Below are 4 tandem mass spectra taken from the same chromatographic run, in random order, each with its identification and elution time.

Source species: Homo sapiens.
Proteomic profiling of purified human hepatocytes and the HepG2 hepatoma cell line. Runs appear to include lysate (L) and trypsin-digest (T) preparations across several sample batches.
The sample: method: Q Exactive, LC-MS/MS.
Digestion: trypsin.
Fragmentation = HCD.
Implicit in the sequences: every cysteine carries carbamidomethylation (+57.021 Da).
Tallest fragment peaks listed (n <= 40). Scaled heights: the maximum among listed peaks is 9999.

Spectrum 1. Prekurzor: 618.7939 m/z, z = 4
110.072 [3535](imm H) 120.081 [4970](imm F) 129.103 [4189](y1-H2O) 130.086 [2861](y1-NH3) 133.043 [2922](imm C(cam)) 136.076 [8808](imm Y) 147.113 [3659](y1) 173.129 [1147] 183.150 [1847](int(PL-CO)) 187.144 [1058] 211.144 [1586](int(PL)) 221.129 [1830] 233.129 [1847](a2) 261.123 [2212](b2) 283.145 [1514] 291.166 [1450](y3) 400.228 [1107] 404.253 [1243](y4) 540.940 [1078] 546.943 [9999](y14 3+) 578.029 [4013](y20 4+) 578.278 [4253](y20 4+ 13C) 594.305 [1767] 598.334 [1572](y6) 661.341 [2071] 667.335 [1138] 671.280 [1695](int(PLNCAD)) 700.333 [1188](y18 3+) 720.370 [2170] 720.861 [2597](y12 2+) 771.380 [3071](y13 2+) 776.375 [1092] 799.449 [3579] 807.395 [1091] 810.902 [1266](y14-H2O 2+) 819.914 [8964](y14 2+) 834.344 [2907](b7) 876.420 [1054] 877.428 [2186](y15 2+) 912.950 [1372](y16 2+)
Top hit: YPLNCADPTSERWFHGHLSGK 0.99
RT: 111.4 min

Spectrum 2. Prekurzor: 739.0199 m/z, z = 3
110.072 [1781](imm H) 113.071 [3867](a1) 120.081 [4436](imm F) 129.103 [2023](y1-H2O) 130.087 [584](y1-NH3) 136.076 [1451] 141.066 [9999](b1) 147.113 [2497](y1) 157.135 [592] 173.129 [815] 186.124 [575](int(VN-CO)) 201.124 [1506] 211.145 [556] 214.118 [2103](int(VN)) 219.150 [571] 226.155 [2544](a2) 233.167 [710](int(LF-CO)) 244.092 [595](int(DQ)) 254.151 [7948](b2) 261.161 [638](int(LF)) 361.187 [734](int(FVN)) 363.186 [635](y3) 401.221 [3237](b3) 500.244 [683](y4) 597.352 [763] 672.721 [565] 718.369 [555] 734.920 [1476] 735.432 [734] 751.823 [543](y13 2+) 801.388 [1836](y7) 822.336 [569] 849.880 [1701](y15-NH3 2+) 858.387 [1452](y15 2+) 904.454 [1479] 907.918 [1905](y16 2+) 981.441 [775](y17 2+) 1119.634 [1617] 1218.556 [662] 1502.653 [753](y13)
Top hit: (+43.01)-PLFVNVNDQTNEGIMHESK 0.99
RT: 166.2 min

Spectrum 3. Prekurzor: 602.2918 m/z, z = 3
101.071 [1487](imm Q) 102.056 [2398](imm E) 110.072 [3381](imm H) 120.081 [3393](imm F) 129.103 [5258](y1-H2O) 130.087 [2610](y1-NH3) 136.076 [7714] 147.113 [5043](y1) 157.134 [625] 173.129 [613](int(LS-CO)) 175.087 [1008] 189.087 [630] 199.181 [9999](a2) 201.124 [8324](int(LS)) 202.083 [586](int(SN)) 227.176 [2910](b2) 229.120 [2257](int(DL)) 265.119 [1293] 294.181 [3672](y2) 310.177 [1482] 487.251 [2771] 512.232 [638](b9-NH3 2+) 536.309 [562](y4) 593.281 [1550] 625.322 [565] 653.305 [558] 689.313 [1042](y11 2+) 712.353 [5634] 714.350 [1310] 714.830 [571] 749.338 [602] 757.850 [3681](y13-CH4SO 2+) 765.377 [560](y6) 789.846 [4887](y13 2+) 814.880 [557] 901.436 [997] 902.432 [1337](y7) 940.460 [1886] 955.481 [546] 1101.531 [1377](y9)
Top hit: LLSNM(+15.99)EAQHNDLEFK 0.99
RT: 87.8 min

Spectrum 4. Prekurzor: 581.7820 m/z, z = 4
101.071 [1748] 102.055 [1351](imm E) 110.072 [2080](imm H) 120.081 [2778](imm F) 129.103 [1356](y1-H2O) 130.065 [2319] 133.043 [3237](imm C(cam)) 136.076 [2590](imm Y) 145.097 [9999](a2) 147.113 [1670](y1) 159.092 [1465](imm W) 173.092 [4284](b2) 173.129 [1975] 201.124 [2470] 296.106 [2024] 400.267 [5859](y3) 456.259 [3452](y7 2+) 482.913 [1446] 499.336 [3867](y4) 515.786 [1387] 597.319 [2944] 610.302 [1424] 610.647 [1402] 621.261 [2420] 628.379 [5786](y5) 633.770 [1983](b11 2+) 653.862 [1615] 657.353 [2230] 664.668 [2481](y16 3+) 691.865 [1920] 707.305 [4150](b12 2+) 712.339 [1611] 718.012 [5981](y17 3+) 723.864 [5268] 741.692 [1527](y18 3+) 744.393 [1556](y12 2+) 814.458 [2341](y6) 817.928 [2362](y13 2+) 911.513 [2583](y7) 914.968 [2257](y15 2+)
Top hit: TACYGHFGRSEFPWEVPRK 0.99
RT: 113.9 min